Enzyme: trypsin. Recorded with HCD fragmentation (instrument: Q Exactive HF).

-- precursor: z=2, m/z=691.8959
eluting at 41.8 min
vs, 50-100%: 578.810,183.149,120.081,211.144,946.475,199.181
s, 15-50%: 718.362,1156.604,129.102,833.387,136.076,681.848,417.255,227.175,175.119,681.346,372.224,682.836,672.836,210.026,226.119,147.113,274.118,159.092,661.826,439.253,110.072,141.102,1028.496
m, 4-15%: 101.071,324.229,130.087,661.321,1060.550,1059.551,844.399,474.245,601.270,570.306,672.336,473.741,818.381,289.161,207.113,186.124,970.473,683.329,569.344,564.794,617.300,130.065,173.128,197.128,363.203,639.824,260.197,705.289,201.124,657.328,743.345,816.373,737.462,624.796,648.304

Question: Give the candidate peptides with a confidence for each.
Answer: {"ILPIIDWDNRK": "confident"}

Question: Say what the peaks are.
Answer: y1 147.113 | y3 417.255 | y5 718.362 | y6 833.387 | y7 946.475 | y7^2+ 473.741 | y8 1059.551 | y9 1156.604 | y9^2+ 578.810 | b2 227.175 | b3 324.229 | y1-H2O 129.102 | y1-NH3 130.087 | y6-NH3 816.373 | a2 199.181 | internal PIID 439.253 | immonium W 159.092 | y8 isotope 1060.550